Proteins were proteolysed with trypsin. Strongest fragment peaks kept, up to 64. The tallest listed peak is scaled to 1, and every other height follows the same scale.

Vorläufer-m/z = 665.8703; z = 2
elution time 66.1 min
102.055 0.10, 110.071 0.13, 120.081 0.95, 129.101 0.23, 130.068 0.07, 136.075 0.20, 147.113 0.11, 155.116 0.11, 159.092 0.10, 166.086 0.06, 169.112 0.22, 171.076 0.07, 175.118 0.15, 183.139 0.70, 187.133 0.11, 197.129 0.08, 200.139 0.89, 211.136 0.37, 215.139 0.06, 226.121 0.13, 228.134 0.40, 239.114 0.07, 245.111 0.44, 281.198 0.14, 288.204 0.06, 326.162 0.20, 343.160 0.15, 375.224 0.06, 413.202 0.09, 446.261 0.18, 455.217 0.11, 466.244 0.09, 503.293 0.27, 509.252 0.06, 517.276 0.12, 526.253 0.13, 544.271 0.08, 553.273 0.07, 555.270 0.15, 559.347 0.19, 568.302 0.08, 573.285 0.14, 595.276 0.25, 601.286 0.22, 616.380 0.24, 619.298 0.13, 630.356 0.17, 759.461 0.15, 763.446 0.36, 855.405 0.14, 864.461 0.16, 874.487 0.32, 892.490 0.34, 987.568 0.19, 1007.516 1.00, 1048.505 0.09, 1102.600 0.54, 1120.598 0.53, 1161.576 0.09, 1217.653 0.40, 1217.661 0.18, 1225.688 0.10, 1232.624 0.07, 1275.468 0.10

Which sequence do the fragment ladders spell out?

A neutral mass of 1329.726 Da follows from the precursor at m/z 665.8703 with charge 2+.

y ladder, read from the C-terminal end, beginning with water plus a proton (19.018):
y1 175.118: +156.100 = R
y 503.293: +328.175 = an unread stretch
y 616.380: +113.087 = L/I
y 763.446: +147.066 = F
y 892.490: +129.044 = E
y 1007.516: +115.026 = D
y 1120.598: +113.082 = L/I
y 1217.653: +97.055 = P
Remainder from the last y ion to MH+: 113.08 = L/I

Combined: LPLDEFL<328.175>R. These steps give only the mass of each gap. Read L as L or I.

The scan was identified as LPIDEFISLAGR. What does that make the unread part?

The gap of 328.175 is SLAG, calculated 328.175.
Peptide mass: 1329.729 Da (calculated).

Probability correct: 99%
Explained peaks: 102.055 is immonium E, 120.081 is immonium F, 175.118 is y1, 455.217 is internal-PIDE, 503.293 is y5, 568.302 is b5, 616.380 is y6, 763.446 is y7, 874.487 is y8-H2O, 892.490 is y8, 1007.516 is y9, 1102.600 is y10-H2O, 1120.598 is y10, 1217.653 is y11
Probably co-isolated: NLDLDSIIAEVK (2+), giving 147.113 is y1, 228.134 is b2, 343.160 is b3, 375.224 is y3, 446.261 is y4, 559.347 is y5, 759.461 is y7, 987.568 is y9